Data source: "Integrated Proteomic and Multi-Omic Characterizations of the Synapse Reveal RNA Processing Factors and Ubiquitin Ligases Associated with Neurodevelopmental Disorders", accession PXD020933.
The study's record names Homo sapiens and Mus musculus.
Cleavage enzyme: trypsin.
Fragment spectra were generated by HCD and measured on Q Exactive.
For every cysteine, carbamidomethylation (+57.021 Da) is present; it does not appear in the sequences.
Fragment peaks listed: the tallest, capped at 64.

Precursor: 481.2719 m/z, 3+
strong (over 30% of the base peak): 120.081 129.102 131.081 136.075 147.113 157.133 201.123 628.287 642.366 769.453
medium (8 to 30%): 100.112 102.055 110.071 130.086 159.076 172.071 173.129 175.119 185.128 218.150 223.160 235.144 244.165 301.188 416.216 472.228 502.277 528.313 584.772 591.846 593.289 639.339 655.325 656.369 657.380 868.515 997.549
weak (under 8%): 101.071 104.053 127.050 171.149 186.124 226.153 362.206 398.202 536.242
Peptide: SATGKEVLQNLGPK
Confidence: 99%
Could also be: none found
PTMs: none | Elemental formula: C62H108N18O21 | Error: +0.2 ppm | Bonds covered: 9 of 13 | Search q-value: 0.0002
Identified fragments: Q immonium = 101.071; E immonium = 102.055; y1-H2O = 129.102; y1-NH3 = 130.086; a2 = 131.081; y1 = 147.113; b2 = 159.076; y2-H2O = 226.153; y2 = 244.165; y3 = 301.188; y5 = 528.313; y11(2+) = 591.846; y6-NH3 = 639.339; y12(2+) = 642.366; y6 = 656.369; y7 = 769.453; y8 = 868.515